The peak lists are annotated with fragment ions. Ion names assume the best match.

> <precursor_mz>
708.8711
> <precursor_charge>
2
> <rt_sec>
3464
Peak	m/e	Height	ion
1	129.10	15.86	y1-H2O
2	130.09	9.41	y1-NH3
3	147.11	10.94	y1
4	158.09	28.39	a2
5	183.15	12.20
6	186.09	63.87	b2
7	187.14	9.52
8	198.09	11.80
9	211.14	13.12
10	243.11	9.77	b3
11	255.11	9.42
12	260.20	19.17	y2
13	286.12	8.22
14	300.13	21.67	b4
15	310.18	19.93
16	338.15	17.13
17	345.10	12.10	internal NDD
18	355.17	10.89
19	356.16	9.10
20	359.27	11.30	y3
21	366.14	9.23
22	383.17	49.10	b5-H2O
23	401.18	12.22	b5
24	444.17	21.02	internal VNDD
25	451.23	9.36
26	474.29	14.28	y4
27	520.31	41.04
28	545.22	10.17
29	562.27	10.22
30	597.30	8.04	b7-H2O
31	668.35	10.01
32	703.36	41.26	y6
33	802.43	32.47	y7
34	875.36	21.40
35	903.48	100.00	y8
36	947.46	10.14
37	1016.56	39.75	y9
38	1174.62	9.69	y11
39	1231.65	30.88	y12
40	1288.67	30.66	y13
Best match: [Carbamidomethyl]-AGGGTITVNDDVIK (prob. 85%)
Molecular formula: C59H101N17O23
Calculated monoisotopic mass: 1415.7256 Da
Precursor mass error: +1.4 ppm
Intensity explained: 71%
Backbone bonds with an ion: 12 of 13
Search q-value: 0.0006
Neutral mass: 1415.728 Da
Residues whose order the peaks leave open: N9-D10

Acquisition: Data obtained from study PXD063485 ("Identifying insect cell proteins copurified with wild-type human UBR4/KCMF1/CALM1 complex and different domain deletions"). Organism(s): Trichoplusia ni. The sample: strain: High Five cells; material: purified recombinant human UBR4/KCMF1/CALM1 complex with copurified insect proteins; extract: HisTrap affinity and size-exclusion purification. The protease used was trypsin. Instrument: Orbitrap Exploris 480, HCD.